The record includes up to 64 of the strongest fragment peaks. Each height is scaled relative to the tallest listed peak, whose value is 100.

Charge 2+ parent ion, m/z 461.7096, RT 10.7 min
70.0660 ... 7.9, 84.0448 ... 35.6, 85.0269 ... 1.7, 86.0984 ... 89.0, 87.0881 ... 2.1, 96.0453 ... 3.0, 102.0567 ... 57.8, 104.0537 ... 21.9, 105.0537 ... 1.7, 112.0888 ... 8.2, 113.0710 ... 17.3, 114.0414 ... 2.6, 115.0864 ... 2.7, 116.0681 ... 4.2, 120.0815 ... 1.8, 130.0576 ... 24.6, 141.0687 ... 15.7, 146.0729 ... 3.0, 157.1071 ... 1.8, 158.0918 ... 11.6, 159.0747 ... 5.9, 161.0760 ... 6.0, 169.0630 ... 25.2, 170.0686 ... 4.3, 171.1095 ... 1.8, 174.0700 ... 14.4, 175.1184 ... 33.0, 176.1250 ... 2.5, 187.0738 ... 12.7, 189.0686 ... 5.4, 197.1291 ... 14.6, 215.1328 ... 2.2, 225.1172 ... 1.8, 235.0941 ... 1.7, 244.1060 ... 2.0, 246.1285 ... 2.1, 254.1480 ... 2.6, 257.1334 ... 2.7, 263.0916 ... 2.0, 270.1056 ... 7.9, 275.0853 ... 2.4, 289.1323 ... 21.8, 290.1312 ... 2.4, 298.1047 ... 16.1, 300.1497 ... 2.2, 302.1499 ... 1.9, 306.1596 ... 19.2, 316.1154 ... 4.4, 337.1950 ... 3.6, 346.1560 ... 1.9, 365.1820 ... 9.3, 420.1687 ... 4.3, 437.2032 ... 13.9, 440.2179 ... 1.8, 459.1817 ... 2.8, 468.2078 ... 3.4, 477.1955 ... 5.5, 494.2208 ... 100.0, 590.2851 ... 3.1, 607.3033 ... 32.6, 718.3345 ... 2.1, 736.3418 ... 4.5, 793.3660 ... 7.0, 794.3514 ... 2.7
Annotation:
ion	m/z
y1	175.1184
y2	306.1596
y3	437.2032
y4	494.2208
y5	607.3033
y6	736.3418
y7	793.3660
b2	187.0738
b3	316.1154
y1-H2O	157.1071
y1-NH3	158.0918
y2-NH3	289.1323
y3-NH3	420.1687
y4-NH3	477.1955
y5-NH3	590.2851
y6-H2O	718.3345
b2-H2O	169.0630
b3-H2O	298.1047
b5-H2O	468.2078
a1	102.0567
a2	159.0747
internal-GM-CO	161.0760
internal-LG	171.1095
internal-GM	189.0686
internal-MM-CO	235.0941
internal-MM	263.0916
internal-GEL	300.1497
internal-LGM	302.1499
Imm-E-H2O	84.0448
Imm-L/I	86.0984
Imm-M	104.0537
Imm-R-NH3	112.0888
b2-H2O isotope	170.0686
y1 isotope	176.1250
y2-NH3 isotope	290.1312
What it could be:
  EGELGMMR | 99%
Modifications: none; Chemical formula: C36H63N11O13S2; Monoisotopic mass: 921.4048 Da; Explained intensity: 78%; Bond coverage: 7 of 7; Protein's organism: Apis mellifera; Stretches of unproven order: none

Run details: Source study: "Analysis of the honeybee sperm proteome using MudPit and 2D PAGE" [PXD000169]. Derived from Apis mellifera. The sample: material: sperm; time: adult male, 2-3 weeks after emergence; method: MudPIT, strong cation exchange then C18, Agilent QTOF. Cleavage enzyme: trypsin.